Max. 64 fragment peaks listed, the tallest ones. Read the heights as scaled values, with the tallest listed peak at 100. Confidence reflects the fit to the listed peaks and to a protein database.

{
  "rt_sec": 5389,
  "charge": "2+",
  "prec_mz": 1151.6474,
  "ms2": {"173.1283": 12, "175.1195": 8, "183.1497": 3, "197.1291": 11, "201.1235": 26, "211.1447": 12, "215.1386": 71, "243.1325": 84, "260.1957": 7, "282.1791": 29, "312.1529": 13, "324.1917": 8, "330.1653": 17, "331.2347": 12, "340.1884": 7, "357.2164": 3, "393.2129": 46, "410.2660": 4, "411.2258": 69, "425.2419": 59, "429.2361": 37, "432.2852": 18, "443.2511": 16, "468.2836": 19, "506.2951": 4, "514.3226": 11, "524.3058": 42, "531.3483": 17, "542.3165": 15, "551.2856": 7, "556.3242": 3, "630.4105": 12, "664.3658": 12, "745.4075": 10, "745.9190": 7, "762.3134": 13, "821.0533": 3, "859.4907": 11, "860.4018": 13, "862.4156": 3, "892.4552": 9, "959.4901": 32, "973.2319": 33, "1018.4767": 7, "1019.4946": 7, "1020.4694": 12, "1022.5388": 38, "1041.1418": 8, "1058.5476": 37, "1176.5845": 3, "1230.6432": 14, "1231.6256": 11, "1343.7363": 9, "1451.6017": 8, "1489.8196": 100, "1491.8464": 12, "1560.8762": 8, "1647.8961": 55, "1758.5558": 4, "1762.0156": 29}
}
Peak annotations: 173.1283: int. SL-28, 183.1497: int. PL-28, 201.1235: int. SL, 211.1447: int. PL, 215.1386: a2, 243.1325: b2, 260.1957: y2, 282.1791: int. APL, 324.1917: b3-18, 331.2347: y3, 340.1884: int. PLE, 411.2258: b4-18, 429.2361: b4, 432.2852: y4, 468.2836: int. PLEK, 514.3226: y5-17, 524.3058: b5-18, 531.3483: y5, 542.3165: b5, 630.4105: y6, 745.4075: y13^2, 859.4907: y8, 1022.5388: y9, 1489.8196: y13, 1560.8762: y14, 1647.8961: y15
Best candidate: ELVSLLSAPLEKYNDVVTALK [probable, 95%]
Modified residues: none
Molecular formula: C105H176N24O33
Calculated mass: 2301.2832 Da
Intensity explained: 61%
Cleavages seen: 13 of 20
Measured neutral mass: 2301.280 Da
Order not shown by the fragments: E1-L2, V3-S4, P9-K12, N14-D15, L20-K21

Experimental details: Sample from Arabidopsis thaliana. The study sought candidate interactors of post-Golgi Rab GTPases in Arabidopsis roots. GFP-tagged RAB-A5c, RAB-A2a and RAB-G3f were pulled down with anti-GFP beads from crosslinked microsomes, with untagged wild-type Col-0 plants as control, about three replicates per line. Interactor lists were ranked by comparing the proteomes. Sample details: strain: Col-0; material: roots; treatment: naphthyl acetic acid; dose: 5 µM; time: 3 days after treatment (17 days growth); medium: 0.3x Murashige and Skoog, 1% sucrose, liquid; extract: anti-GFP co-immunoprecipitation of crosslinked microsomes. Digestion of the proteins employed trypsin. The measurements were made on Q Exactive.